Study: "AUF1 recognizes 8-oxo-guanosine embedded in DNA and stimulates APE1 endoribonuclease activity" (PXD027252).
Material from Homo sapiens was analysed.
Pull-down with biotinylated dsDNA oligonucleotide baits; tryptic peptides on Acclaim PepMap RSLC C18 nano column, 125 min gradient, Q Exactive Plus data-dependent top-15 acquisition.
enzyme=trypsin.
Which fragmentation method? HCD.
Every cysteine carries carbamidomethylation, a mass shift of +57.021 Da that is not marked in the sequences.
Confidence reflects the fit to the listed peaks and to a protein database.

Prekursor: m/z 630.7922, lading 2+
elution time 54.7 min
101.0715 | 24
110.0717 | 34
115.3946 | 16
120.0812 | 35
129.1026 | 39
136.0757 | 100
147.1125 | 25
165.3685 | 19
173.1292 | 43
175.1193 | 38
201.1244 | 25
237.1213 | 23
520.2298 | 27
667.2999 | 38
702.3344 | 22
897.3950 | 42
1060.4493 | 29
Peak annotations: 101.07 Imm-Q | 120.08 Imm-F | 136.08 Imm-Y | 173.13 a2 | 175.12 y1 | 201.12 b2 | 520.23 y4 | 667.30 y5 | 897.40 y7 | 1060.45 y8
Peptide call: VTYTEFCQGR (firm, 99%)
Elemental formula: C54H81N15O18S; Calculated monoisotopic mass: 1259.5605 Da; Share of listed intensity explained: 69%; Protein: RNA N(6)-adenosine-methyltransferase METTL16 (METTL16, Q86W50); Protein positions: 270-279; Order taken from the database: V1-T2, T4-E5, C7-G9